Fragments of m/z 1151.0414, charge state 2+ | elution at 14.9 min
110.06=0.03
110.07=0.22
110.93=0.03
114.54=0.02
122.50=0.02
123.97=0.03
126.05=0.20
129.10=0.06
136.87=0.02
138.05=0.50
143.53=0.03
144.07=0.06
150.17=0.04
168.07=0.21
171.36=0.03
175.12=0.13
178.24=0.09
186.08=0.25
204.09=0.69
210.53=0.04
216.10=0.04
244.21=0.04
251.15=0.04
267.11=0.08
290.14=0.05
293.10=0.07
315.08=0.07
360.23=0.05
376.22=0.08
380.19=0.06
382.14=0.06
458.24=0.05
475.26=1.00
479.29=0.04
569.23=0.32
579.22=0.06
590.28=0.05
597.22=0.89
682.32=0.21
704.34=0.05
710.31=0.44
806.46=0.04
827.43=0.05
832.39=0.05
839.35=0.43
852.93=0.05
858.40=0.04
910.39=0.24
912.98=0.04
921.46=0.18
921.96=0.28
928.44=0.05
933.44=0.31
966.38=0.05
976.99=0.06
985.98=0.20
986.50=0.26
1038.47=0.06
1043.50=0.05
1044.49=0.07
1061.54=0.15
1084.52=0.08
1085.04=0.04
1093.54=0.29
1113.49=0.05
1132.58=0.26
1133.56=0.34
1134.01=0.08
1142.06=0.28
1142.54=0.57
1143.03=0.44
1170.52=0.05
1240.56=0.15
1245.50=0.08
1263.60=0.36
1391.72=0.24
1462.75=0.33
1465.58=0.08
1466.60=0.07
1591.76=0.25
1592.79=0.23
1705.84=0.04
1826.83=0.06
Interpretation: SQDEHIEAKMAKTQNDGKRD
Match probability: 90%
Runners-up: -
Formula: C92H153N31O36S | Precursor mass error: -5.8 ppm | Bonds covered: 17 of 19 | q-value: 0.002 | From protein: Uncharacterized protein LOC103513992 (LOC103513992, A0A1S3D998) | Location: 116-135 | Organism: Diaphorina citri | Residues the ladder does not order: S1-Q2, G17-K18
Interpreted peaks: 475.26 -> y4, 597.22 -> b5, 1142.54 -> precursor-NH3++, 710.31 -> b6, 839.35 -> b7, 1263.60 -> y11, 1462.75 -> y13, 569.23 -> a5, 933.44 -> y8, 1142.06 -> precursor-H2O++, 921.96 -> y16++ 13C, 1132.58 -> y10, 1591.76 -> y14, 1391.72 -> y12, 910.39 -> b8, 110.07 -> imm. H, 682.32 -> a6, 985.98 -> y17++, 921.46 -> y16++, 1240.56 -> b11, 1061.54 -> y9, 1084.52 -> b19++, 267.11 -> EH internal, 1044.49 -> y9-NH3, 579.22 -> b5-H2O, 382.14 -> DEH internal, 1826.83 -> b16, 976.99 -> y17-H2O++, 1038.47 -> b9, 380.19 -> EHI internal, 458.24 -> y4-NH3, 704.34 -> y6, 852.93 -> y15++, 1043.50 -> y18++, 832.39 -> y7, 590.28 -> y5, 290.14 -> y2, 216.10 -> b2, 251.15 -> HI internal

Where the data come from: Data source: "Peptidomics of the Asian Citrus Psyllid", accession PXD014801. The sample derives from Diaphorina citri. The peptides were measured without protease digestion. Spectrometer: Orbitrap Fusion Lumos.